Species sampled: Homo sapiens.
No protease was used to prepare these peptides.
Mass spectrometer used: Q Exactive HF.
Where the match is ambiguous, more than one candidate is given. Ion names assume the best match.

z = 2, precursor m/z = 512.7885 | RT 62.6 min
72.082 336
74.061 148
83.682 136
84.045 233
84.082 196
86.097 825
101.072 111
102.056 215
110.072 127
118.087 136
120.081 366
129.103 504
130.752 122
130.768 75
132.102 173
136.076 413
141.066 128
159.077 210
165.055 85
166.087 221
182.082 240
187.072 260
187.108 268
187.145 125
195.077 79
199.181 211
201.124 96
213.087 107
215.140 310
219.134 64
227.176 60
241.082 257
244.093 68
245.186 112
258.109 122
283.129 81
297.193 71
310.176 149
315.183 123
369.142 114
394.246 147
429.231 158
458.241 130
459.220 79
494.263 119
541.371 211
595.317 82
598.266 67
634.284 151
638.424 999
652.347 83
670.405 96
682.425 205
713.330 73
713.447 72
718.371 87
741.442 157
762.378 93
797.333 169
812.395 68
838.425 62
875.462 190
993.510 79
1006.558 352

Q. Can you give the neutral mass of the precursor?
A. From (m/z − 1.00728) × 2 we get 1023.562 Da.

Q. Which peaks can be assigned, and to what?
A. 132.102 [y1 +L], 245.186 [y2 +L], 541.371 [y5 +PAK], 638.424 [y6 +P], 258.109 [b2 +QE], 227.176 [y2-H2O], 241.082 [b2-NH3], 369.142 [b3-H2O], 634.284 [b6-H2O], 762.378 [b7-H2O], 875.462 [b8-H2O], 101.072 [a1], 297.193 [int PAK], 394.246 [int PPAK], 84.045 [imm. E-H2O], 84.082 [imm. K-NH3], 86.097 [imm. L/I], 102.056 [imm. E]

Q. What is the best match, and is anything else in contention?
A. QEEPPAKLL
Confidence: 99%

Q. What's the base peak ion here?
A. You are looking at y6 at m/z 638.424, which corresponds to the last 6 residues (PPAKLL), charge 1+.

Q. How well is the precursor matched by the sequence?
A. The mass error is +2.3 ppm, as the calculated m/z is 512.7873.

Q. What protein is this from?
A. Apoptotic chromatin condensation inducer in the nucleus (ACIN1, Q9UKV3), residues 1203 to 1211.